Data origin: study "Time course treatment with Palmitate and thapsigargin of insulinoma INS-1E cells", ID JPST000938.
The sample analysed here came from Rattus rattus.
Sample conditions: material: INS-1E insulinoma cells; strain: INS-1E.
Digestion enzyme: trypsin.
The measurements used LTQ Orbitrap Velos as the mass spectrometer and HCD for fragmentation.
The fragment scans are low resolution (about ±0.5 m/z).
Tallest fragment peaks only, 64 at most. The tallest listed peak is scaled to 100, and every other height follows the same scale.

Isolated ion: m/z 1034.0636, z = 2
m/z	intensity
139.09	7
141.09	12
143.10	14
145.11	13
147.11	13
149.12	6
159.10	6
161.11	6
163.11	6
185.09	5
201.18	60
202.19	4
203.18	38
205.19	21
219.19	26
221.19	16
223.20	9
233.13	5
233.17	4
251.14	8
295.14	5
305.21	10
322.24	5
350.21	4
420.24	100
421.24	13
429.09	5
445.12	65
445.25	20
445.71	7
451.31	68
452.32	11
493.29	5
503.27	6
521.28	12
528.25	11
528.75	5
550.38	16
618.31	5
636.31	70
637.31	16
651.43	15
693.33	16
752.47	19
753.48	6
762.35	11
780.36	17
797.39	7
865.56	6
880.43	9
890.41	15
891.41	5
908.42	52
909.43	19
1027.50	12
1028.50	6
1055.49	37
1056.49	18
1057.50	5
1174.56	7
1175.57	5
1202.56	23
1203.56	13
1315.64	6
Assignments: y1 (451.31), y3 (651.43), y4 (780.36), y9 (1315.64), b4 (752.47), y4-H2O (762.35), b7-H2O (1055.49), b4 M+1 (753.48)
Proposed peptides: {"(+304.21)-FVNSTGYLTEAEK(+304.21)": "80%", "(+304.21)-DTNGSQFFITTVK(+304.21) selected as M+1": "5%"}
Different peptides fit this precursor.
Observed mass: 2066.113 Da